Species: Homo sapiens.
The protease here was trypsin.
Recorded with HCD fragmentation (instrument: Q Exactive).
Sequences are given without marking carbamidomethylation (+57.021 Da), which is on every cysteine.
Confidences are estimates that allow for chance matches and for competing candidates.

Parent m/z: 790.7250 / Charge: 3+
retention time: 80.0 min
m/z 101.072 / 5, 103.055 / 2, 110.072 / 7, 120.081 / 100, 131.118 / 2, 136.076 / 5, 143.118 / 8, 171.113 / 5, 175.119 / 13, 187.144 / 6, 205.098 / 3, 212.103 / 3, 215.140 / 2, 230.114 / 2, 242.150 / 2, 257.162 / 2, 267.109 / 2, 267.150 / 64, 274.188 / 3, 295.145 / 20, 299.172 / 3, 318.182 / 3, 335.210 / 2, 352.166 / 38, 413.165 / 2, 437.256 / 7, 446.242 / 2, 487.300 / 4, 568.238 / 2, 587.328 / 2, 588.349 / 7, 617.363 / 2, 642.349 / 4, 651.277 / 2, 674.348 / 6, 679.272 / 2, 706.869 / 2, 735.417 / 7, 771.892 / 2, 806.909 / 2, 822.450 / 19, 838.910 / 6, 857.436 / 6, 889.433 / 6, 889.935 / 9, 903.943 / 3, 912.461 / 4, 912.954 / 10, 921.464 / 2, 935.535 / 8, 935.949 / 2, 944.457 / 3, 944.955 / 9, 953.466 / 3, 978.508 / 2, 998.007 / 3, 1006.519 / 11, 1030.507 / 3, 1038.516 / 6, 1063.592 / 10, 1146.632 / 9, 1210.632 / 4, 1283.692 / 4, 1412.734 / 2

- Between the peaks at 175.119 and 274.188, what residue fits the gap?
  The gap equals 99.069 and corresponds to valine (V), which has a residue mass of 99.068.

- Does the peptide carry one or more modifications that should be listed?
  Yes, this peptide has oxidation on M11.

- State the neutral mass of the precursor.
  With 1.00728 as the proton mass, (m/z − 1.00728) × 3 = 2369.153 Da.

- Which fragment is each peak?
  y1 at 175.12; y2 at 274.19; y4 at 487.30; y5 at 588.35; y6 at 735.42; y7 at 822.45; y8 at 935.54; y9 at 1063.59; y10 at 1210.63; y11²⁺ at 674.35; y14²⁺ at 838.91; y15²⁺ at 889.43; y16²⁺ at 953.47; y18²⁺ at 1038.52; b2 at 295.15; b3 at 352.17; y2-NH3 at 257.16; y10-CH4SO at 1146.63; y11-CH4SO at 1283.69; y11-CH4SO²⁺ at 642.35; y12-CH4SO at 1412.73; y14-CH4SO²⁺ at 806.91; y15-CH4SO²⁺ at 857.44; y16-CH4SO²⁺ at 921.46; y16-H2O²⁺ at 944.46; y16-NH3²⁺ at 944.96; y18-CH4SO²⁺ at 1006.52; a2 at 267.15; GL-CO internal at 143.12; GL internal at 171.11; FG internal at 205.10; QT-H2O internal at 212.10; QT internal at 230.11; LQ internal at 242.15; EH internal at 267.11; GLQ internal at 299.17; FGL internal at 318.18; FGLQ internal at 446.24; imm(Q) at 101.07; imm(H) at 110.07; imm(F) at 120.08; y15²⁺ isotope at 889.94

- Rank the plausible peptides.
  FFGLQTAEEHM(ox)QLSFTNVVR [99%]

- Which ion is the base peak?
  For m/z 120.081, the assignment is imm(F): the immonium ion of phenylalanine.

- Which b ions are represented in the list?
  b2 and b3.

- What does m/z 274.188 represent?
  m/z 274.188, ion y2, the last 2 residues (VR), charge 1+.

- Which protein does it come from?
  Zinc finger MYM-type protein 3 (ZMYM3, Q14202), residues 1219 to 1238.